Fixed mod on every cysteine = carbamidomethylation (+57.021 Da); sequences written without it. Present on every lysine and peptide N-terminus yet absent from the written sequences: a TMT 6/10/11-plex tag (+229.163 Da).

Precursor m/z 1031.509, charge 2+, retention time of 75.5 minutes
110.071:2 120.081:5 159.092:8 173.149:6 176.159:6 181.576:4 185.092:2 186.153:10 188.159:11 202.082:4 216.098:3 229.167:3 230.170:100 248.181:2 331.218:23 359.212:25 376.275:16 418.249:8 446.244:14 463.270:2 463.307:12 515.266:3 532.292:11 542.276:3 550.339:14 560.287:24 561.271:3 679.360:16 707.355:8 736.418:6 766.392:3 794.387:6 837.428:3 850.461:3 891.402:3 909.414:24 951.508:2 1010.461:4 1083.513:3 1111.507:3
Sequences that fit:
* ESNFSDTTTNWSSK | 0.99
Mods: only the fixed ones
Chemical formula: C83[13C]8H138N20[15N]2O32
Monoisotopic mass: 2061.0057 Da
Explained intensity: 86%
Bonds covered: 13 of 13
Protein match: G-protein coupled receptor-associated protein LMBRD2 (Lmbrd2, Q8C561)
Residues: 622-635
Protein's organism: Mus musculus
Assigned peaks: 120.081 (immonium F); 159.092 (immonium W); 202.082 (SN internal); 216.098 (TN internal); 230.170 (whole tag); 331.218 (a1); 359.212 (b1); 376.275 (y1); 418.249 (a2); 446.244 (b2); 463.307 (y2); 532.292 (a3); 542.276 (b3-18); 550.339 (y3); 560.287 (b3); 679.360 (a4); 707.355 (b4); 736.418 (y4); 766.392 (a5); 794.387 (b5); 850.461 (y5); 891.402 (b6-18); 909.414 (b6); 951.508 (y6); 1010.461 (b7); 1083.513 (a8); 1111.507 (b8)

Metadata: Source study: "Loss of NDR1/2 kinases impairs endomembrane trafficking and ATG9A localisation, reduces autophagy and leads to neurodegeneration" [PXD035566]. organism=Mus musculus. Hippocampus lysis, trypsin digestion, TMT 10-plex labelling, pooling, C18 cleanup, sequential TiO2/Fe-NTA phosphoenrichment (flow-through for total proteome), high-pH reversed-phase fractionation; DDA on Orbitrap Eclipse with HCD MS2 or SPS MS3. Sample details: strain: C57BL/6J background; material: hippocampus; time: postnatal day 20; extract: total proteome (phospho-enrichment flow-through), high-pH reversed-phase fraction; tmt mix: 5 control and 5 Ndr1/2 double knockout hippocampi; fraction: high-pH fraction 4. enzyme=trypsin. These are HCD spectra acquired on Orbitrap Eclipse.